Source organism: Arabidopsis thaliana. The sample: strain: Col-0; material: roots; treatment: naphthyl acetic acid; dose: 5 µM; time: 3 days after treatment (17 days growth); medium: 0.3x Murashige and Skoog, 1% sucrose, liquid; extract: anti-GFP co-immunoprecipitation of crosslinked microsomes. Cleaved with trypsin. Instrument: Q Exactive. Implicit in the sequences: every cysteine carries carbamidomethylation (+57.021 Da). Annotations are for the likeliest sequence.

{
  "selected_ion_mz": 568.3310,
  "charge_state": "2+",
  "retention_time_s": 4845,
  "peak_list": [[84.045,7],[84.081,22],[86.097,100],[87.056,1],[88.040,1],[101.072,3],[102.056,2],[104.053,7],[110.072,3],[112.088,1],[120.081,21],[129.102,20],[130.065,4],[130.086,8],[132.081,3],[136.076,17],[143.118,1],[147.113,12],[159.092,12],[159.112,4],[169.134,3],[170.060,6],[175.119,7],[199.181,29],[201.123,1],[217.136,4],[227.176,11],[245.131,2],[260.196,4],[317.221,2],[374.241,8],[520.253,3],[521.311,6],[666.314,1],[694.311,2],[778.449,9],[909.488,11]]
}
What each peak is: {"84.081": "K-NH3 immonium", "86.097": "L/I immonium", "104.053": "M immonium", "120.081": "F immonium", "129.102": "y1-H2O", "130.086": "y1-NH3", "147.113": "y1", "199.181": "a2", "201.123": "internal-SL", "217.136": "internal-LM-CO", "227.176": "b2", "245.131": "internal-LM", "260.196": "y2", "317.221": "y3", "374.241": "y4", "521.311": "y5", "778.449": "y8", "909.488": "y9"}
Candidate peptides:
1) ILMGSLFGGLK (confidence 0.99)
Modifications: none
Mass error: +0.3 ppm
Share of listed intensity explained: 77%
Bonds covered: 7 of 10
Residues whose order the peaks leave open: G4-L6